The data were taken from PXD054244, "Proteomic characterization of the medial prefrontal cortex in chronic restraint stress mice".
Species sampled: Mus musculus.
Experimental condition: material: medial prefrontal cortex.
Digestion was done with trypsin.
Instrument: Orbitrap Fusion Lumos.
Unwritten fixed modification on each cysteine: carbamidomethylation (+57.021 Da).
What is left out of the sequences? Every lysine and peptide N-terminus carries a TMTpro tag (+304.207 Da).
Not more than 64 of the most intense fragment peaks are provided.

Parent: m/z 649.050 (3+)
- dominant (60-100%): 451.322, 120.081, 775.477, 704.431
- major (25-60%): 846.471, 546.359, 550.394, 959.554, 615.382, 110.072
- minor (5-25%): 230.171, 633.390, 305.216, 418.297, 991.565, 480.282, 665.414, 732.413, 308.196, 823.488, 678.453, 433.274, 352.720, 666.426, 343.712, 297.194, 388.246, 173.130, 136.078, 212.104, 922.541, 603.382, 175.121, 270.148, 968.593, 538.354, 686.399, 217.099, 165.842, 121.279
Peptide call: IQSAAFSISADVK
Probability correct: 0.99
PTMs: only the fixed ones
Share of listed intensity explained: 59%
Backbone bonds with an ion: 10 of 12
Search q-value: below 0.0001
Species: Mus musculus
Ions assigned: 120.08 immonium F | 305.22 tag ion | 418.30 b1 | 451.32 y1 | 546.36 b2 | 550.39 y2 | 615.38 b3-H2O | 633.39 b3 | 665.41 y3 | 704.43 b4 | 775.48 b5 | 823.49 y5 | 922.54 b6 | 991.57 b7-H2O
Further peaks fit a co-eluting peptide: QIGENLIVPGGIK (3+), giving 603.38 b3 | 678.45 y4 | 846.47 b5 | 959.55 b6